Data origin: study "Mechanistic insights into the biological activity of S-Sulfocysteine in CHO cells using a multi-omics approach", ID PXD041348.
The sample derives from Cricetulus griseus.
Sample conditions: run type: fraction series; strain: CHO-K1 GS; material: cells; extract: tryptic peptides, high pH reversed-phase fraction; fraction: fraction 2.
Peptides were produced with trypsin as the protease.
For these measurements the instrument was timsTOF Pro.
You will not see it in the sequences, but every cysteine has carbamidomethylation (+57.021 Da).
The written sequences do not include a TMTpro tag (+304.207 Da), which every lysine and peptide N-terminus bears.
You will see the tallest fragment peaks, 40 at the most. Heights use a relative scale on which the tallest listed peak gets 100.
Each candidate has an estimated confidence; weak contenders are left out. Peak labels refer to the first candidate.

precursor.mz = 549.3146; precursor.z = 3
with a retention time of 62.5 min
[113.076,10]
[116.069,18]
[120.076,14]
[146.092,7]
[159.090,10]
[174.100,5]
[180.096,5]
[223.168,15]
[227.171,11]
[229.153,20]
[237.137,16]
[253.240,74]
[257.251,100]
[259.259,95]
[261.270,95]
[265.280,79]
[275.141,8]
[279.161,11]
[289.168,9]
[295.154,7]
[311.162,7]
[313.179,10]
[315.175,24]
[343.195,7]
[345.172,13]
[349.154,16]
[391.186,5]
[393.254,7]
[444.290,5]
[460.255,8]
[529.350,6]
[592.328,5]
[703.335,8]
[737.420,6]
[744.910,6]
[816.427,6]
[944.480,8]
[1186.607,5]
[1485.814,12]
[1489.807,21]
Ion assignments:
ion	m/z
y4	460.255
y5++ +E	295.154
y6 +N	703.335
y7 +L	816.427
y8 +Q	944.480
Candidates:
1. RIQQLNEEVGR | fairly high, 90%
Elemental formula: C63[13C]7H121N21[15N]2O22; Theoretical neutral mass: 1644.9232 Da; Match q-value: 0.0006; Order taken from the database: R1-Q3, E8-R11